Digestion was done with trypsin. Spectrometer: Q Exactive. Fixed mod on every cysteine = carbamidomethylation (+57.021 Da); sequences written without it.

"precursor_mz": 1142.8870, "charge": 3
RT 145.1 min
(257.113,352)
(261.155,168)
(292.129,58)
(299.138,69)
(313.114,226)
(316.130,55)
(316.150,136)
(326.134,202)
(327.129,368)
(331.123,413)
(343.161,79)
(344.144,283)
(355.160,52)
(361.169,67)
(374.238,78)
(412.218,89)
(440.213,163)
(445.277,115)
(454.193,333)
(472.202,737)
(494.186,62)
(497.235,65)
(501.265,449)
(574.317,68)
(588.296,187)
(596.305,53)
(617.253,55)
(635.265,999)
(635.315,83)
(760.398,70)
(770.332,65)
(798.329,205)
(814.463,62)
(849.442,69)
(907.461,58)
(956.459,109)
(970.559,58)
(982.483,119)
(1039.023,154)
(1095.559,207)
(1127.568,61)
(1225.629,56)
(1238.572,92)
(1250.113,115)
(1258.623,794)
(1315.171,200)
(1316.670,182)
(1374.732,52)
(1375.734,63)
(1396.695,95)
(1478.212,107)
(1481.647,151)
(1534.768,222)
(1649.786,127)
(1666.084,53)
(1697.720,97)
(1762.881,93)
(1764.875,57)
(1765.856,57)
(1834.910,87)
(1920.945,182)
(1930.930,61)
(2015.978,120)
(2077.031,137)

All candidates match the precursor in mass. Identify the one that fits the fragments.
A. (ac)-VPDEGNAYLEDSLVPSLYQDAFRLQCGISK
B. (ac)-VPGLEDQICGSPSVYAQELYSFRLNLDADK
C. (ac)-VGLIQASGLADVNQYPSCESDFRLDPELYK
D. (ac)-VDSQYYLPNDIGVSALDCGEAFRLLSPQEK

D. b and y ions matched to peaks: 0 for A, 0 for B, 0 for C and 20 for D.

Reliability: 99%
What each peak is: b(2) at 257.113; internal QY at 292.129; internal DSQ-H2O at 313.114; a(3) at 316.150; b(3)-H2O at 326.134; internal PND at 327.129; internal DSQ at 331.123; internal NDI at 343.161; b(3) at 344.144; internal PQE at 355.160; internal LPND at 440.213; b(4)-H2O at 454.193; b(4) at 472.202; internal DSQY at 494.186; internal PNDIG at 497.235; y(4) at 501.265; y(5) at 588.296; internal PNDIGV at 596.305; b(5)-H2O at 617.253; b(5) at 635.265; a(6) at 770.332; b(6) at 798.329; y(7) at 814.463; y(8) at 970.559; y(19)^2 at 1039.023; y(20)^2 at 1095.559; y(23)-NH3^2 at 1250.113; y(23)^2 at 1258.623; y(24)^2 at 1315.171; y(12) at 1374.732; y(12) isotope at 1375.734; y(25)^2 at 1396.695; y(13) at 1534.768; y(14) at 1649.786; y(15) at 1762.881; y(17) at 1920.945; y(19) at 2077.031